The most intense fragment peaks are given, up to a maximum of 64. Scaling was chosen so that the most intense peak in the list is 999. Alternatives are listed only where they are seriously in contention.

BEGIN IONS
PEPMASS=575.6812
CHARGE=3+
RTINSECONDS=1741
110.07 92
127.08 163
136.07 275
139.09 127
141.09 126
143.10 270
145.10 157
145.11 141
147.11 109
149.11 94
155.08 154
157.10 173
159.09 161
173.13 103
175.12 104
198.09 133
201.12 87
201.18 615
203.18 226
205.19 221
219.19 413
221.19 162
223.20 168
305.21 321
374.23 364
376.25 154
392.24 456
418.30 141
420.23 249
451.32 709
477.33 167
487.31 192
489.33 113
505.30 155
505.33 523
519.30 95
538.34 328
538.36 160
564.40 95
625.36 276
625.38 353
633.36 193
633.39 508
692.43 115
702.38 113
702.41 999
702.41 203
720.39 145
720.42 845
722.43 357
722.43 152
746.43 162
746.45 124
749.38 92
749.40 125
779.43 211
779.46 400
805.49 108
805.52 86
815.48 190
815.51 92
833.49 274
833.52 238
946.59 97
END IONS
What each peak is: 451.32 is y1 +K[+304.2054]; 538.34 is y2 +S; 625.38 is y3 +S; 722.43 is y4 +P; 779.46 is y5 +G; 392.24 is b1 +[+304.2054]-S; 505.33 is b2 +L; 633.39 is b3 +Q; 720.42 is b4 +S; 833.49 is b5 +L; 946.59 is b6 +L; 487.31 is b2-H2O; 702.41 is b4-H2O; 815.51 is b5-H2O; 477.33 is a2; 155.08 is internal GP
Peptide: [+304.2054]-SLQSLLGPSSK[+304.2054] (very high, 99%)
Chemical formula: C62[13C]14H133N19[15N]2O23
Share of listed intensity explained: 42%
Backbone bonds with an ion: 10 of 10
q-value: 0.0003
Source protein: Coronin (LOC101093982, A0ABI7WHQ9)
Order taken from the database: none

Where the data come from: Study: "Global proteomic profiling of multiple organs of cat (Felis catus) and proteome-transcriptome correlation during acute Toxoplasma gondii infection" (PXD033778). The sample was sourced from Felis catus. Sample conditions: time: 7 days post-infection. Proteins were proteolysed with trypsin. Recorded on TripleTOF 5600.